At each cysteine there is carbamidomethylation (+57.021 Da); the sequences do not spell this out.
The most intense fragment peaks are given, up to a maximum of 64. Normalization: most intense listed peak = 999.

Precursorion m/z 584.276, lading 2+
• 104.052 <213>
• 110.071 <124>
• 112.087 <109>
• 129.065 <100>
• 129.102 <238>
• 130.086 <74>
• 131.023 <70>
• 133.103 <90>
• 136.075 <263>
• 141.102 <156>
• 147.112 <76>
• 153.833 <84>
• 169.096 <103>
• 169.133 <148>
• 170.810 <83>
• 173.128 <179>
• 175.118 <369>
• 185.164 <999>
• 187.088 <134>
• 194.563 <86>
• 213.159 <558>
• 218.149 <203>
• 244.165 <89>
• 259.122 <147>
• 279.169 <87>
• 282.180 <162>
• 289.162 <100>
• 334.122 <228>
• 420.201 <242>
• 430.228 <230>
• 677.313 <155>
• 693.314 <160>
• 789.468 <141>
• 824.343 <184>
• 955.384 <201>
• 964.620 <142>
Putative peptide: VLMM[+15.9949]AWMNR
Estimated confidence: high
Modified residues: oxidation on M4
Elemental formula: C50H82N14O12S3
Matched intensity: 47%
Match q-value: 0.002
Precursor neutral mass: 1166.537 Da
Order not fixed by the main ion series: V1-L2, A5-W6
Fragment matches: {"immonium M": 104.052, "immonium R-NH3": 112.087, "y1": 175.118, "a2": 185.164, "b2": 213.159, "y2": 289.162, "y3": 420.201, "y5": 677.313, "y6": 824.343, "y7": 955.384}

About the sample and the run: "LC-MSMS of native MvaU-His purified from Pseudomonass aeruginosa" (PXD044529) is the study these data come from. The sample material stems from Pseudomonas aeruginosa PAO1. The sample: strain: MPAO1 mvaU-His; material: purified MvaU-His protein (gel band). Digested with trypsin. The measurements were made on Q Exactive.